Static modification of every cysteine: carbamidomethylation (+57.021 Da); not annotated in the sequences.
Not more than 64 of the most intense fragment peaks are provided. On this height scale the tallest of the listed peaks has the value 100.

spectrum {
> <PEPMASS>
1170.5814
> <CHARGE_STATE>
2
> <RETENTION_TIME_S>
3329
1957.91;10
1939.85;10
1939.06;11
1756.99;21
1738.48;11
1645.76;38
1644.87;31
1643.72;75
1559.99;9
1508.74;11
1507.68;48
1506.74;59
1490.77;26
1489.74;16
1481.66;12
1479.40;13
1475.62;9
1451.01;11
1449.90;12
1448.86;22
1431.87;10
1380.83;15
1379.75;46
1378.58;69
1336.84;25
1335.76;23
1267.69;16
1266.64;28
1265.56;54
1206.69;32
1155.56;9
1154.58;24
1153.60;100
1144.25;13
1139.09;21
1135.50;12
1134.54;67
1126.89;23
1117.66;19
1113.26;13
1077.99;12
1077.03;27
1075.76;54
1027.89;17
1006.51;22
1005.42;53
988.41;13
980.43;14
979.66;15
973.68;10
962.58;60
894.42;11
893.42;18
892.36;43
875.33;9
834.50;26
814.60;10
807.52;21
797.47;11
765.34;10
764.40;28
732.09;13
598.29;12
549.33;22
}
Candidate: VAVLNSLHQLMELQCNSNNR - high, 99%
Elemental formula: C96H162N32O32S2; Monoisotopic mass: 2339.1474 Da; Matched intensity: 61%; Cleavages seen: 10 of 19; Species: Trypanosoma brucei; Measured neutral mass: 2339.148 Da; Order taken from the database: V1-L4, N5-S6, C15-R20
Fragment annotation: y6 at 764.40, y6 isotope at 765.34, b8 at 834.50, y7-NH3 at 875.33, y7 at 892.36, y7 isotope at 893.42, b9 at 962.58, y16^2+ at 979.66, y8-NH3 at 988.41, y8 at 1005.42, y8 isotope at 1006.51, b10 at 1075.76, y9 at 1134.54, y9 isotope at 1135.50, b11 at 1206.69, y10 at 1265.56, y10 isotope at 1266.64, b12 at 1335.76, y11 at 1378.58, y11 isotope at 1379.75, b13-NH3 at 1431.87, b13 at 1448.86, b13 isotope at 1449.90, y12-NH3 at 1489.74, y12 at 1506.74, y12 isotope at 1507.68, y13 at 1643.72, y13 isotope at 1644.87, y14 at 1756.99, y16 at 1957.91

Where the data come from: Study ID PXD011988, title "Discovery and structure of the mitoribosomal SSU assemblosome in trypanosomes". Material from Trypanosoma brucei brucei TREU927 was analysed. Recorded for this sample: strain: TREU927; material: affinity-purified mitoribosomal small subunit assembly intermediate. Enzymatic digestion was performed using trypsin. Mass spectrometer: LTQ Orbitrap Elite. Low-resolution MS/MS; allow 0.5 m/z on fragment masses.